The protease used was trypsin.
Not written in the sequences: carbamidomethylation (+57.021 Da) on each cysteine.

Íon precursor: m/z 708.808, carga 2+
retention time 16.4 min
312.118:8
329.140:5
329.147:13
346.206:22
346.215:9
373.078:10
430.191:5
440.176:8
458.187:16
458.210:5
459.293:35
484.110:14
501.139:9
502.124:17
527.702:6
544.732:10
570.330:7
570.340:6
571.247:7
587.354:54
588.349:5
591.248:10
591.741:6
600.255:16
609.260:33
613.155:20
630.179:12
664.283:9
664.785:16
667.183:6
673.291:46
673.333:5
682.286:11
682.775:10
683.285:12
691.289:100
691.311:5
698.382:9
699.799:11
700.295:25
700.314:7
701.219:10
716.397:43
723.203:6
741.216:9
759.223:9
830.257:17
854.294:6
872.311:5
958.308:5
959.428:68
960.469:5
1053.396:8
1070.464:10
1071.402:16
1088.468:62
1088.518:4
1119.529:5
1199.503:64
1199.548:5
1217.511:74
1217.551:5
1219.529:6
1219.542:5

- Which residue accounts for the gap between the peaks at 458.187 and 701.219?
  The gap equals 243.032 and corresponds to tyrosine (Y) with phosphorylation, which has a residue mass of 243.030.

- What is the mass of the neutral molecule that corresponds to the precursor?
  It comes to 1415.601 Da, via (m/z − 1.00728) × 2.

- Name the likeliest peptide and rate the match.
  {"AQEEY[Phospho]EQIQAK": "99%"}

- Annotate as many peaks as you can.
  312.118 is b3-NH3, 329.147 is b3, 346.206 is y3, 373.078 is EY[Phospho] internal, 430.191 is a4, 440.176 is b4-H2O, 458.187 is b4, 459.293 is y4, 484.110 is EEY[Phospho]-H2O internal, 501.139 is Y[Phospho]EQ internal, 502.124 is EEY[Phospho] internal, 544.732 is y8++, 570.330 is y5-NH3, 587.354 is y5, 600.255 is y9-H2O++, 609.260 is y9++, 630.179 is QEEY[Phospho] internal, 664.283 is y10-H2O++, 664.785 is y10-NH3++, 673.291 is y10++, 698.382 is y6-H2O, 699.799 is prec-H2O++, 700.295 is prec-NH3++, 701.219 is b5, 716.397 is y6, 830.257 is b6, 958.308 is b7, 959.428 is y7, 1053.396 is b8-H2O, 1070.464 is y8-H2O, 1071.402 is b8, 1088.468 is y8, 1199.503 is y9-H2O, 1217.511 is y9

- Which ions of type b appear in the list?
  b3, b4, b5, b6, b7 and b8.

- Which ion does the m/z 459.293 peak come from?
  The ion y4 gives the peak at m/z 459.293; it corresponds to the last 4 residues (IQAK), charge 1+.

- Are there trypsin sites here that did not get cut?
  Zero missed sites.